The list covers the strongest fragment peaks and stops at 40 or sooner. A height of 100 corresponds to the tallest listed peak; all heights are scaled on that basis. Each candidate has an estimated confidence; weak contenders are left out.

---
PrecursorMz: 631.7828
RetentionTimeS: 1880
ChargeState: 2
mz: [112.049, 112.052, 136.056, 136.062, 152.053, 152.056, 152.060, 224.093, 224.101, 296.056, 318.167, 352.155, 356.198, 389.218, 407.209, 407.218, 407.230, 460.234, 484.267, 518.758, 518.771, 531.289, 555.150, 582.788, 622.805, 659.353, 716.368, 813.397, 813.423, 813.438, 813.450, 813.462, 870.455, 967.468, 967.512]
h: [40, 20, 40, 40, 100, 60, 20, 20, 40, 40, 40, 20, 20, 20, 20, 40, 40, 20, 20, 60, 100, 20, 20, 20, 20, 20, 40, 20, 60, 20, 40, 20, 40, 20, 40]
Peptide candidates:
1. AGS(ph)PGPGGAAAAGGGK | 0.99
Molecular formula: C48H80N17O21P
Calculated monoisotopic mass: 1261.5452 Da
Precursor mass error: +4.6 ppm
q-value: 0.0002
Source protein: RNA helicase (CHLRE_07g349100v5, A0A2K3DL77)
Position in protein: 158-173
Species: Chlamydomonas reinhardtii
Neutral mass: 1261.551 Da
Annotation:
* 352.155 = b5-H3PO4
* 389.218 = y5
* 407.218 = y11^2+
* 518.758 = y14-H3PO4^2+
* 531.289 = y7
* 582.788 = parent-H3PO4^2+
* 659.353 = y9
* 716.368 = y10
* 813.423 = y11
* 870.455 = y12
* 967.512 = y13

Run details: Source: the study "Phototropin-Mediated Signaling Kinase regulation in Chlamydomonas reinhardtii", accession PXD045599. Species of origin: Chlamydomonas reinhardtii. Peptides were produced with trypsin as the protease. The mass spectrometer was TripleTOF 5600.